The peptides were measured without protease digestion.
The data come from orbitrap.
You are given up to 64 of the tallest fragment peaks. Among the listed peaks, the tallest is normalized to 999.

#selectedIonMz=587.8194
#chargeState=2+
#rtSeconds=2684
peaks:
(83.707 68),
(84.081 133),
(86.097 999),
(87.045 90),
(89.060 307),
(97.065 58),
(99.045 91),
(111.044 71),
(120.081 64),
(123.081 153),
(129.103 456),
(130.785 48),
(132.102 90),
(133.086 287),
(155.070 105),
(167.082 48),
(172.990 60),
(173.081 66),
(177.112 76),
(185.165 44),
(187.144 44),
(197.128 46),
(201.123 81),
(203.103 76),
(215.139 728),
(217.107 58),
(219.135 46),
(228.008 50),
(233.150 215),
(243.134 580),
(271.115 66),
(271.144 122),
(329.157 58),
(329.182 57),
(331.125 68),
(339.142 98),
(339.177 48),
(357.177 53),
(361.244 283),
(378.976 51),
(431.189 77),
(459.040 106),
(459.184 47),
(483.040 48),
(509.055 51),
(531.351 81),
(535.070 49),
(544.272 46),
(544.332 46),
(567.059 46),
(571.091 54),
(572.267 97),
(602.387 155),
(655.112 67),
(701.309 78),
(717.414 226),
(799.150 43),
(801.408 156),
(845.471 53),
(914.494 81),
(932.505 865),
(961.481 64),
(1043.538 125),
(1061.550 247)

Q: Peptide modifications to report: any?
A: No, none to report.

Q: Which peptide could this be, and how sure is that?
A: IESQDAGIKTI
Probability: 99%

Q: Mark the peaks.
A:
132.102 → y1
233.150 → y2
361.244 → y3
531.351 → y5
602.387 → y6
717.414 → y7
845.471 → y8
932.505 → y9
1061.550 → y10
243.134 → b2
701.309 → b7
1043.538 → b10
914.494 → y9-H2O
215.139 → a2
331.125 → internal-SQD
357.177 → internal-DAGI
84.081 → imm(K-NH3)
86.097 → imm(L/I)

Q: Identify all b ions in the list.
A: b2, b7 and b10.